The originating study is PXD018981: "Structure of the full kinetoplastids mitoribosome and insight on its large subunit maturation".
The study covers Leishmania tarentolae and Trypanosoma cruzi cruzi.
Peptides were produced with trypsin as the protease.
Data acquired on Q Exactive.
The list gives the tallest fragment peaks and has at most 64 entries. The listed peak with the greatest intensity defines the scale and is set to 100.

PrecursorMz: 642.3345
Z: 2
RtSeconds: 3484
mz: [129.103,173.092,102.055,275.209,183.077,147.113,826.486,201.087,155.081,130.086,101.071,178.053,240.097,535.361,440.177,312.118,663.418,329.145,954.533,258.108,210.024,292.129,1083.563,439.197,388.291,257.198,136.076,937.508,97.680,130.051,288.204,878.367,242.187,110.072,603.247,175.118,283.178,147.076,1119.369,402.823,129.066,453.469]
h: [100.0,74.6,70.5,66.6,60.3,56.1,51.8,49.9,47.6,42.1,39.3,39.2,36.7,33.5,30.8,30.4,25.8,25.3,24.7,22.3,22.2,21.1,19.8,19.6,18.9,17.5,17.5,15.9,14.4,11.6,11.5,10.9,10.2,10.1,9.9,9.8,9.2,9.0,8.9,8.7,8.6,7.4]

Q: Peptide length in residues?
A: Number of residues: 10.

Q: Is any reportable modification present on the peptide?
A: The answer is no.

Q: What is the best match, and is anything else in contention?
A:
1. EAEQYQFIKK [high, 99%]

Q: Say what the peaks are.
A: 101.071 = imm Q, 102.055 = a1+, 129.103 = y1-H2O+, 130.086 = y1-NH3+, 136.076 = imm Y, 147.113 = y1+, 173.092 = a2+, 183.077 = b2-H2O+, 201.087 = b2+, 240.097 = int EQ-H2O, 242.187 = int IK, 257.198 = y2-H2O+, 258.108 = int EQ, 275.209 = y2+, 292.129 = int QY, 312.118 = b3-H2O+, 329.145 = int AEQ, 388.291 = y3+, 439.197 = int YQF, 440.177 = b4-H2O+, 535.361 = y4+, 603.247 = b5-H2O+, 663.418 = y5+, 826.486 = y6+, 878.367 = b7-H2O+, 937.508 = y7-NH3+, 954.533 = y7+

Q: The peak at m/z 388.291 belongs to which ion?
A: That peak, m/z 388.291, is y3+: the last 3 residues (IKK), charge 1+.

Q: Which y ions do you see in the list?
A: y1, y2, y3, y4, y5, y6 and y7.